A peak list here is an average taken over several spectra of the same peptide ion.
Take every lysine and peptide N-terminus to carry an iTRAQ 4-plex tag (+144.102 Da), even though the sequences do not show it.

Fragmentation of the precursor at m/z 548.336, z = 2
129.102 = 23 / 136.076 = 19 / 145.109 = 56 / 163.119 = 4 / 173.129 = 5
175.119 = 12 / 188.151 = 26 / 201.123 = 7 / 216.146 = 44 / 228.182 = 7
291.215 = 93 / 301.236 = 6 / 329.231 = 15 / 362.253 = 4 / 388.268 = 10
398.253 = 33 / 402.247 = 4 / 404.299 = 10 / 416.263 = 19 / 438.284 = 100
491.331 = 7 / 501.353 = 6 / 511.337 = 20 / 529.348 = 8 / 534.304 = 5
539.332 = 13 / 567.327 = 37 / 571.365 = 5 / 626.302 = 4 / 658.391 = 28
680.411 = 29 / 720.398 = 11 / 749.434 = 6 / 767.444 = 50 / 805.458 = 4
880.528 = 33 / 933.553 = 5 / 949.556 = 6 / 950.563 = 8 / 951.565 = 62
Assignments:
145.11  cleaved tag
173.13  int(LS-28)
188.15  a1
201.12  int(LS)
216.15  b1
291.22  y1
301.24  a2
329.23  b2
388.27  a3
398.25  b3-18
416.26  b3
438.28  y2
501.35  a4
511.34  b4-18
529.35  b4
539.33  p-18^2
567.33  y3
658.39  b5
680.41  y4
749.43  y5-18
767.44  y5
805.46  b6
880.53  y6
Best candidate: ALSLEFK, probability 99%
Chemical formula: C46[13C]6H86N10[15N]2O13; Theoretical neutral mass: 1094.6579 Da; Bonds covered: 6 of 6; Stretches of unproven order: none

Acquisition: Sample source (organism): Plasmodium falciparum. The data were collected using HCD fragmentation.